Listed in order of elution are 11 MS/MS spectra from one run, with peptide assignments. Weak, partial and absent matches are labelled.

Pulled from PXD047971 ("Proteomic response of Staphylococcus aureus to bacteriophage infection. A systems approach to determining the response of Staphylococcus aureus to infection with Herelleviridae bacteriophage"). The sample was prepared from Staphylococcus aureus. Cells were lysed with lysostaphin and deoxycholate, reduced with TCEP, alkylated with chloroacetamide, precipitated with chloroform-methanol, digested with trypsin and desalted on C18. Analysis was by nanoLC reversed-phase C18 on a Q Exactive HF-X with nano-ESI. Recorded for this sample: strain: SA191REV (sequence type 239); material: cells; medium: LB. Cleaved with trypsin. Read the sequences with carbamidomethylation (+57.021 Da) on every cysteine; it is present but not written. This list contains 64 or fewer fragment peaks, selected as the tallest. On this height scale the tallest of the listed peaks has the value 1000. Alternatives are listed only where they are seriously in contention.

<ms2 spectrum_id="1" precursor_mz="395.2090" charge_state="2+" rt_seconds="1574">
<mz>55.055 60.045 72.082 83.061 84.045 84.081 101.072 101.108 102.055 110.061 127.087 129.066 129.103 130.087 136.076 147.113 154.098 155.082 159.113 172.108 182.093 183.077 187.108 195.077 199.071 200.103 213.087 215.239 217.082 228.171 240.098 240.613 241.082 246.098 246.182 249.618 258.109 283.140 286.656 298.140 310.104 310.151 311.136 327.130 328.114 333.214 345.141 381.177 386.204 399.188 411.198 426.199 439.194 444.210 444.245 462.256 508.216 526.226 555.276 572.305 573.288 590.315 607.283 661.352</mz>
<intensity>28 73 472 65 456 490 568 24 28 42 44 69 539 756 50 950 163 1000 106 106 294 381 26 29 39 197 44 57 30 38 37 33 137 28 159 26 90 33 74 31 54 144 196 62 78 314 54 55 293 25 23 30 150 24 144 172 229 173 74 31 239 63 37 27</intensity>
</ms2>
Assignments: 60.045 [imm(S)], 72.082 [imm(V)], 84.045 [imm(E-18)], 84.081 [imm(K-17)], 101.072 [a1], 101.108 [imm(K)], 102.055 [imm(E)], 129.103 [y1-18], 130.087 [y1-17], 147.113 [y1], 159.113 [int. SV-28], 172.108 [a2], 182.093 [b2-18], 183.077 [b2-17], 187.108 [int. SV], 199.071 [int. ES-18], 200.103 [b2], 217.082 [int. ES], 228.171 [y2-18], 240.098 [int. QE-18], 246.182 [y2], 258.109 [int. QE], 286.656 [y5-18(2+)], 310.151 [b3-18], 311.136 [b3-17], 327.130 [int. QES-18], 333.214 [y3], 345.141 [int. QES], 386.204 [parent-18(2+)], 439.194 [b4-18], 444.210 [int. QESV], 444.245 [y4-18], 462.256 [y4], 526.226 [b5-18], 572.305 [y5-18], 573.288 [y5-17], 590.315 [y5], 661.352 [y6]
Proposed sequence: QAQESVK
Match confidence: 99%
Other contenders: n/a

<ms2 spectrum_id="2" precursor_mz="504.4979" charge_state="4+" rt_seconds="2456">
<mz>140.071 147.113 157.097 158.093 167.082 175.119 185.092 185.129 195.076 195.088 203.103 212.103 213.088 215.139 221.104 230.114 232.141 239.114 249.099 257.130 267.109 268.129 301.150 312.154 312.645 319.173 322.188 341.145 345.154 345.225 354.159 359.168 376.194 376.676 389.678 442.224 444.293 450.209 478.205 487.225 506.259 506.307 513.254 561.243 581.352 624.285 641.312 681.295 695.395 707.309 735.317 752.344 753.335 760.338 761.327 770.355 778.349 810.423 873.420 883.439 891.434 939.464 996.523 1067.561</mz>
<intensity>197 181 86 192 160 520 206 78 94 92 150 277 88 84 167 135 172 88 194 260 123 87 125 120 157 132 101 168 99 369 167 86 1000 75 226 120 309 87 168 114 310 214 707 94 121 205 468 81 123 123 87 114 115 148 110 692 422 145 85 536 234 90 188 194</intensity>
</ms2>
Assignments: 158.093 [y1-17], 175.119 [y1], 203.103 [a2], 213.088 [b2-18], 232.141 [y2], 345.225 [y3], 444.293 [y4], 581.352 [y5], 695.395 [y6], 810.423 [y7], 939.464 [y8]
Proposed sequence: ETTKPSTETTEDNHVLGR
Match confidence: 90%
Other contenders: n/a

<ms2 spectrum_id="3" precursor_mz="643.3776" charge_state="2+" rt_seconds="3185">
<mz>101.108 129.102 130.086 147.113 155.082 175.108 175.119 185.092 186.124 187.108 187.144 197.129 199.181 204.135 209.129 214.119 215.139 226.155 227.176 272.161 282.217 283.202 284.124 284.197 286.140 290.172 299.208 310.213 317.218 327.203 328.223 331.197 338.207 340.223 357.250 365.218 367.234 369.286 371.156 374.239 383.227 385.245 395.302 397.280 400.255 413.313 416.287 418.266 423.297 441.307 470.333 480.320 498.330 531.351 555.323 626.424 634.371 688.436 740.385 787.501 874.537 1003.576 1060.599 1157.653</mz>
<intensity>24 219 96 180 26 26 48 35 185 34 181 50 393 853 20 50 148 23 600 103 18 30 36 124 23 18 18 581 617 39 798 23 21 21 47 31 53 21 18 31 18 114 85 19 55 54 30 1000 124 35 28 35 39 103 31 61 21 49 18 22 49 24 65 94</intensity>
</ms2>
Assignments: 101.108 [a1], 175.119 [y1], 209.129 [b2-17], 226.155 [b2], 634.371 [parent-18(2+)], 688.436 [y6], 787.501 [y7], 874.537 [y8], 1003.576 [y9], 1060.599 [y10], 1157.653 [y11]
Proposed sequence: KPGESVTVTVIR
Match confidence: 90%
Other contenders: n/a

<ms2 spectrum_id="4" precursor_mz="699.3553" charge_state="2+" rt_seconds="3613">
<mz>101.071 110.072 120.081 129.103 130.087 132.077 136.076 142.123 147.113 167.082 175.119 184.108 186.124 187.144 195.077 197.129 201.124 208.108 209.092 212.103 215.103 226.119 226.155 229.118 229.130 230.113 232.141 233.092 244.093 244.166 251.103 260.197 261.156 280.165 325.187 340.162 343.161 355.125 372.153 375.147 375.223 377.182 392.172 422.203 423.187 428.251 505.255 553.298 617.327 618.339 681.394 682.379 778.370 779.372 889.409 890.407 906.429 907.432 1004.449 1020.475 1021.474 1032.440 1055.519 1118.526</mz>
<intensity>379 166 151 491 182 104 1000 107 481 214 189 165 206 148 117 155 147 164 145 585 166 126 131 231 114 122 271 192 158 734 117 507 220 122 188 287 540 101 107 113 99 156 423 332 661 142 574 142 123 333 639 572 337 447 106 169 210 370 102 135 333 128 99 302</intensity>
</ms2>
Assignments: 101.071 [imm(Q)], 120.081 [imm(F)], 129.103 [y1-18], 130.087 [y1-17], 136.076 [imm(Y)], 147.113 [y1], 187.144 [a2], 197.129 [b2-18], 261.156 [y2], 325.187 [b3-18], 617.327 [y5], 1055.519 [y8]
Proposed sequence: LTQFYQDQINK
Match confidence: 90%
Other contenders: n/a
Probably mixed in: YDPNQCILCGR (2+), giving 175.119 [y1], 232.141 [y2], 392.172 [y3], 505.255 [y4], 618.339 [y5], 778.370 [y6], 906.429 [y7], 1004.449 [b8], 1020.475 [y8]

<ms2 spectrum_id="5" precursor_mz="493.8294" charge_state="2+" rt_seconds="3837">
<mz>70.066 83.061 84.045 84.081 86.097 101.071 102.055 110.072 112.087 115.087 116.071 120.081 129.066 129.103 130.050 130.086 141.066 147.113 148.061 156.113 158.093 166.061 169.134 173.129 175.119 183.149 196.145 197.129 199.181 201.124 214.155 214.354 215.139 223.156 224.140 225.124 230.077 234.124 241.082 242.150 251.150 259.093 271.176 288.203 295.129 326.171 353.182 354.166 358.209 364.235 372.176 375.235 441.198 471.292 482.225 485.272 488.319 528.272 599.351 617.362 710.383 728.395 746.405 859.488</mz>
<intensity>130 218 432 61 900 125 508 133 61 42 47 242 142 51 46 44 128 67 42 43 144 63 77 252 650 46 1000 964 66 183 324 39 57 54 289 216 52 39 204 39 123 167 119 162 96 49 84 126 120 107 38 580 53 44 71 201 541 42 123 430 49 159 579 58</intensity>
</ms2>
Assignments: 84.081 [imm(K-17)], 86.097 [imm(L/I)], 110.072 [imm(H)], 129.103 [y1-18], 130.086 [y1-17], 147.113 [y1], 223.156 [a2], 251.150 [b2], 364.235 [b3]
Proposed sequence: IHLLHLLK
Match confidence: 85%
Other contenders: n/a
Probably mixed in: QLEELSLR (2+), giving 175.119 [y1], 242.150 [b2], 288.203 [y2], 375.235 [y3], 488.319 [y4], 617.362 [y5], 746.405 [y6], 859.488 [y7]

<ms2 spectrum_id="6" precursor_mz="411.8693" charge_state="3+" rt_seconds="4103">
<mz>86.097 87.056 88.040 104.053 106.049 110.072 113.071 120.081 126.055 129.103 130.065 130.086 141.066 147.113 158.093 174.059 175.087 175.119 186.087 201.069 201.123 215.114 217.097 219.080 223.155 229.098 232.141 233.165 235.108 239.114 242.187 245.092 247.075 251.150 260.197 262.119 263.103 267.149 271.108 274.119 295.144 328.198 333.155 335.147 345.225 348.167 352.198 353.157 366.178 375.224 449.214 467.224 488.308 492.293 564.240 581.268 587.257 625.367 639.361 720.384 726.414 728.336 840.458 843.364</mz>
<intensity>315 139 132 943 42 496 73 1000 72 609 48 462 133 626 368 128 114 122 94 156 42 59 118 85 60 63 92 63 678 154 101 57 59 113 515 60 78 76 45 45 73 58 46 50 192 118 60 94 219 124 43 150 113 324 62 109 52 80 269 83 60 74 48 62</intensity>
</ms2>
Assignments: 86.097 [imm(L/I)], 87.056 [imm(N)], 88.040 [imm(D)], 104.053 [imm(M)], 110.072 [imm(H)], 120.081 [imm(F)], 129.103 [y1-18], 130.086 [y1-17], 147.113 [y1], 219.080 [a2], 223.155 [int. HL-28], 235.108 [int. DF-28], 239.114 [int. TH], 242.187 [y2-18], 247.075 [b2], 251.150 [int. HL], 260.197 [y2], 262.119 [int. FN], 263.103 [int. DF], 335.147 [int. NTH-18], 352.198 [int. THL], 353.157 [int. NTH], 366.178 [int. HLD], 375.224 [y3], 467.224 [int. THLD], 488.308 [y4], 625.367 [y5], 726.414 [y6], 840.458 [y7]
Proposed sequence: MDFNTHLDLK
Match confidence: 99%
Other contenders: n/a
Probably mixed in: NAFFIGR (2+), giving 175.119 [y1], 186.087 [b2], 232.141 [y2], 333.155 [b3], 345.225 [y3], 492.293 [y4], 639.361 [y5]

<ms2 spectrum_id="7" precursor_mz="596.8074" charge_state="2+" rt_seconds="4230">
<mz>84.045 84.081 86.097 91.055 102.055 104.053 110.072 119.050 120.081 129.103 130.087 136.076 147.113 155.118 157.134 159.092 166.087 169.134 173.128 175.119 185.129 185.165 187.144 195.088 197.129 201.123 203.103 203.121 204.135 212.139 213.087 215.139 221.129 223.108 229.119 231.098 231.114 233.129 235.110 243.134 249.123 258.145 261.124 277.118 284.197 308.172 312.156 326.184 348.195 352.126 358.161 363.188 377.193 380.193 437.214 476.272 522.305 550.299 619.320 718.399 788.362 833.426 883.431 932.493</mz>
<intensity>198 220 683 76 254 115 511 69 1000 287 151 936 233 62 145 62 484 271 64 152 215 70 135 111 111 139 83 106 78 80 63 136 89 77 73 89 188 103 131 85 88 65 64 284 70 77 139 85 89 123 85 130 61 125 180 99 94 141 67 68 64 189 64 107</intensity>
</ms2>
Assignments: 84.045 [imm(E-18)], 84.081 [imm(K-17)], 86.097 [imm(L/I)], 102.055 [imm(E)], 129.103 [y1-18], 130.087 [y1-17], 136.076 [imm(Y)], 147.113 [y1], 233.129 [a2], 258.145 [y2-18], 261.124 [b2], 312.156 [int. PVD], 358.161 [int. DLE], 363.188 [y3], 476.272 [y4], 718.399 [y6], 833.426 [y7], 932.493 [y8]
Proposed sequence: YPVDLELSEK
Match confidence: 99%
Other contenders: n/a

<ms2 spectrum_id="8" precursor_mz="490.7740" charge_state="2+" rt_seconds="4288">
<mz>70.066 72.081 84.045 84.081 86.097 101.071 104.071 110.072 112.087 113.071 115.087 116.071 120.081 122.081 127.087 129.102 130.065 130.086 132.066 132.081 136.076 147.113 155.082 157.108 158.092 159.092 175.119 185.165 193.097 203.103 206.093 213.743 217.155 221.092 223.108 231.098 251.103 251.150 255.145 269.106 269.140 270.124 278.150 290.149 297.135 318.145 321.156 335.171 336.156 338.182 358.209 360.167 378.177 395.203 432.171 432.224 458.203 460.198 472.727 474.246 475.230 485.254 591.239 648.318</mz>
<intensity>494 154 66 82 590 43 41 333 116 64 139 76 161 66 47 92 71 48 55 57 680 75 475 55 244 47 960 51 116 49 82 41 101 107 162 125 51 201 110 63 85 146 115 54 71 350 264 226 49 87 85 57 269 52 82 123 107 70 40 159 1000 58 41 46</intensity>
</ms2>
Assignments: 70.066 [imm(P)], 84.045 [a1], 84.081 [imm(K-17)], 86.097 [imm(L/I)], 101.071 [imm(Q)], 129.102 [y1-18], 130.086 [y1-17], 147.113 [y1], 358.209 [y3]
Proposed sequence: [Gln->pyro-Glu]-QLLPSTPNK
Match confidence: 80%
Other contenders: n/a

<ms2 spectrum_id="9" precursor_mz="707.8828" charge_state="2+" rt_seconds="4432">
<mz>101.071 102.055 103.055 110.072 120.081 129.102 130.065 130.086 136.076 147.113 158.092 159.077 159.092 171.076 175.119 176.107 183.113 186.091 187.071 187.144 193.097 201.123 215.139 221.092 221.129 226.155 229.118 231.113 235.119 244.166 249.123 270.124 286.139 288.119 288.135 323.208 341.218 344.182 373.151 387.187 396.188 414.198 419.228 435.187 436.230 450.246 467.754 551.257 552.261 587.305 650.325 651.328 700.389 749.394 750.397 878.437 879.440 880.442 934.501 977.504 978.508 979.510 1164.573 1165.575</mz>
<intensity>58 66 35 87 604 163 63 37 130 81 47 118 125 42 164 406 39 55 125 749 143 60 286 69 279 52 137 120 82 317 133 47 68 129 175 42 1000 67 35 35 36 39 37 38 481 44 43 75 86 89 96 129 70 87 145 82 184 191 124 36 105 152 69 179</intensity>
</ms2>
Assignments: 102.055 [imm(E)], 129.102 [y1-18], 130.086 [y1-17], 147.113 [y1], 159.092 [imm(W)], 187.144 [a2], 215.139 [b2], 226.155 [y2-18], 244.166 [y2], 323.208 [y3-18], 341.218 [y3], 344.182 [b3]
Proposed sequence: TLEWTTASAIPPK
Match confidence: 90%
Other contenders: n/a
Probably mixed in: FTGEVEVVDGGFR (2+), giving 175.119 [y1], 249.123 [b2], 435.187 [b4], 436.230 [y4], 551.257 [y5], 650.325 [y6], 749.394 [y7], 878.437 [y8], 977.504 [y9]

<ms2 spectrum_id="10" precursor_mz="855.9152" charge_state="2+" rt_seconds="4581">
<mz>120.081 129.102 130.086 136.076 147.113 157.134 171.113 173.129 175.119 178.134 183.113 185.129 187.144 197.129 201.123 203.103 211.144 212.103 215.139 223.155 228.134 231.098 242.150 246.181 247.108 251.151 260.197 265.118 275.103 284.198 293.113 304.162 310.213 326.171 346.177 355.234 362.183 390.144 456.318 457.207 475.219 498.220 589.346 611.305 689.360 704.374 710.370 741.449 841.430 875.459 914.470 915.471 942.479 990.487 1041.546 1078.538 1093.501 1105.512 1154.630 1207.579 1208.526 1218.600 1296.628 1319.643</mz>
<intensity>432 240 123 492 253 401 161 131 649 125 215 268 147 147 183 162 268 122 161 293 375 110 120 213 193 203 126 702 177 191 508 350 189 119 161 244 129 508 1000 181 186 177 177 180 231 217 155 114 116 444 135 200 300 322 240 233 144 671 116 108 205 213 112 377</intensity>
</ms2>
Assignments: 136.076 [imm(Y)], 175.119 [y1], 265.118 [a2], 275.103 [b2-18], 293.113 [b2], 304.162 [y2], 475.219 [b4-18], 689.360 [y6], 875.459 [y8], 990.487 [y9], 1105.512 [y10], 1218.600 [y11], 1319.643 [y12]
Proposed sequence: EYVTIDDSVSNLAER
Match confidence: 99%
Other contenders: n/a

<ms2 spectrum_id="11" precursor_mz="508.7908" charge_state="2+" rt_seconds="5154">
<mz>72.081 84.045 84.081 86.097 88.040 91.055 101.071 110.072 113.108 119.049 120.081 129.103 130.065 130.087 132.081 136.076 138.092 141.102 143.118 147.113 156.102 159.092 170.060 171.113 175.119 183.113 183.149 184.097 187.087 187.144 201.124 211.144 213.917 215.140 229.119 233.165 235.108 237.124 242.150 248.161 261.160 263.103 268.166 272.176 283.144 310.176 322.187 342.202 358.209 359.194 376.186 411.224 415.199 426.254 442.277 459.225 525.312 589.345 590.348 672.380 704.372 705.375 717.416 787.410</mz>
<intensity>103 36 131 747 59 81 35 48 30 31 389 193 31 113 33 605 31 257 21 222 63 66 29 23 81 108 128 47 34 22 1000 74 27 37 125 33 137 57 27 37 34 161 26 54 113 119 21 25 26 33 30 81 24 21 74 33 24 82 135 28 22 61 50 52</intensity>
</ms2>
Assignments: 84.045 [imm(Q-17)], 84.081 [imm(K-17)], 86.097 [imm(L/I)], 88.040 [imm(D)], 101.071 [imm(Q)], 129.103 [y1-18], 130.087 [y1-17], 147.113 [y1], 159.092 [imm(W)], 248.161 [y2], 272.176 [a2], 342.202 [int. DIL], 358.209 [y3-18], 359.194 [y3-17], 415.199 [b3], 717.416 [y6]
Proposed sequence: LWDILQTK
Match confidence: 95%
Other contenders: n/a